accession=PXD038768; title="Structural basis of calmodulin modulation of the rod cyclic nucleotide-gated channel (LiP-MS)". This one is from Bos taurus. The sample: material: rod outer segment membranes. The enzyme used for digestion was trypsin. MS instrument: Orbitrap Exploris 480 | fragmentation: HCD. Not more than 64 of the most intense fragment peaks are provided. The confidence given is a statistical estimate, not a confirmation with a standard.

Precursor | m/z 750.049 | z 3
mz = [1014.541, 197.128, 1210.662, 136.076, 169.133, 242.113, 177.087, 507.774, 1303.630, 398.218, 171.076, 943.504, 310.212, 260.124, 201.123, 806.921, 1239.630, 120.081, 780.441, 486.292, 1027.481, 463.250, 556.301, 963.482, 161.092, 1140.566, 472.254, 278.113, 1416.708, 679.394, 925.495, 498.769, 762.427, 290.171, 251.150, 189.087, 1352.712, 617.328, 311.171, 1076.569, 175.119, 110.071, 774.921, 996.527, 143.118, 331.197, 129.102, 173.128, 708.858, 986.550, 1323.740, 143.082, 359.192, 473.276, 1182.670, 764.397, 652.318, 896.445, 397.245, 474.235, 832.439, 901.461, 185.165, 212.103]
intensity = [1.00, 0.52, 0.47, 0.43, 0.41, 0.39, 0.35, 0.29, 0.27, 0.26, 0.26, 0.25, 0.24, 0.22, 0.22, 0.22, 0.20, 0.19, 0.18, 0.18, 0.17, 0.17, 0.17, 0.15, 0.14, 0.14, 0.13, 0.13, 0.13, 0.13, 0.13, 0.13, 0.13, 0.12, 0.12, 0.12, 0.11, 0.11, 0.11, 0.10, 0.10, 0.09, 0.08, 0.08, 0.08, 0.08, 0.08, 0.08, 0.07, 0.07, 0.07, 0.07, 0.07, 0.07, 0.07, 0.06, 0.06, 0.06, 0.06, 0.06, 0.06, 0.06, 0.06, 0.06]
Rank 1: TSAVYNPVIYIMM[Oxidation]NK[Carbamidomethyl]QFR
ID confidence: 65%
Alternatives: none of these - 35%
Measured neutral mass: 2247.125 Da
Peak assignments: y(1) at 175.119, y(6) at 896.445, y(7) at 1027.481, y(8) at 1140.566, y(9) at 1303.630, y(9)^2+ at 652.318, y(10) at 1416.708, y(10)^2+ at 708.858, y(12)^2+ at 806.921, b(2) at 189.087, b(3) at 260.124, b(4) at 359.192, y(6)-64 at 832.439, y(7)-64 at 963.482, y(8)-64 at 1076.569, y(9)-64 at 1239.630, y(10)-64 at 1352.712, y(12)-64^2+ at 774.921, b(2)-18 at 171.076, b(3)-18 at 242.113, a(2) at 161.092, a(4) at 331.197, PVI internal at 310.212, NPV internal at 311.171, PVIY internal at 473.276, VYNP internal at 474.235, F immonium at 120.081, Y immonium at 136.076